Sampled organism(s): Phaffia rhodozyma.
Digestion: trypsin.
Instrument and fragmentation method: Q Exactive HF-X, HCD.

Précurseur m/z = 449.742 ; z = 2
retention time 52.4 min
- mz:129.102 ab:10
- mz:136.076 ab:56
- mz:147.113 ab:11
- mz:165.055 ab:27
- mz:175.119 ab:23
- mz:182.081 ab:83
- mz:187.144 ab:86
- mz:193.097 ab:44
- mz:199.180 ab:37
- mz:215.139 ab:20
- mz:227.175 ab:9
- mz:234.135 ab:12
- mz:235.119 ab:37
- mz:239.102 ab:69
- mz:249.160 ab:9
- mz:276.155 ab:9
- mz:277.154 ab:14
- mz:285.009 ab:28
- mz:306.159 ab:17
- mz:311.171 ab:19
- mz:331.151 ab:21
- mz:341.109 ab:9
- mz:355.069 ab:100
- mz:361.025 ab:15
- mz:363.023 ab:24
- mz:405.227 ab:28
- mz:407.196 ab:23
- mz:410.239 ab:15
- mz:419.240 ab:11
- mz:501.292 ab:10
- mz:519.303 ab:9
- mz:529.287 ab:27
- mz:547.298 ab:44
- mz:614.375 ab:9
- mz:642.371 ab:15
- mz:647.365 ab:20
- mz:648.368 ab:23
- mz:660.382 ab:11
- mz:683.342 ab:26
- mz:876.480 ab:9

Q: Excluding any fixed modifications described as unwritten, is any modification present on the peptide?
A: The answer is no.

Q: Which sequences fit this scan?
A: HPNVVIGY, 0.98

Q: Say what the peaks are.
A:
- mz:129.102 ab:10 [?]
- mz:136.076 ab:56 [immonium Y]
- mz:147.113 ab:11 [?]
- mz:165.055 ab:27 [?]
- mz:175.119 ab:23 [?]
- mz:182.081 ab:83 [y1]
- mz:187.144 ab:86 [?]
- mz:193.097 ab:44 [?]
- mz:199.180 ab:37 [?]
- mz:215.139 ab:20 [?]
- mz:227.175 ab:9 [?]
- mz:234.135 ab:12 [?]
- mz:235.119 ab:37 [b2]
- mz:239.102 ab:69 [y2]
- mz:249.160 ab:9 [?]
- mz:276.155 ab:9 [?]
- mz:277.154 ab:14 [?]
- mz:285.009 ab:28 [?]
- mz:306.159 ab:17 [?]
- mz:311.171 ab:19 [internal-PNV]
- mz:331.151 ab:21 [b3-H2O]
- mz:341.109 ab:9 [?]
- mz:355.069 ab:100 [?]
- mz:361.025 ab:15 [?]
- mz:363.023 ab:24 [?]
- mz:405.227 ab:28 [?]
- mz:407.196 ab:23 [?]
- mz:410.239 ab:15 [internal-PNVV]
- mz:419.240 ab:11 [?]
- mz:501.292 ab:10 [?]
- mz:519.303 ab:9 [a5]
- mz:529.287 ab:27 [b5-H2O]
- mz:547.298 ab:44 [b5]
- mz:614.375 ab:9 [?]
- mz:642.371 ab:15 [b6-H2O]
- mz:647.365 ab:20 [?]
- mz:648.368 ab:23 [?]
- mz:660.382 ab:11 [b6]
- mz:683.342 ab:26 [?]
- mz:876.480 ab:9 [?]

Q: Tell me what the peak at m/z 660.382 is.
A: The peak at m/z 660.382 is b6: the first 6 residues (HPNVVI), charge 1+.

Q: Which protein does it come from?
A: Elongation factor 3 (A0A0F7SH72), residues 734 to 741.

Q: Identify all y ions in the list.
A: y1 and y2.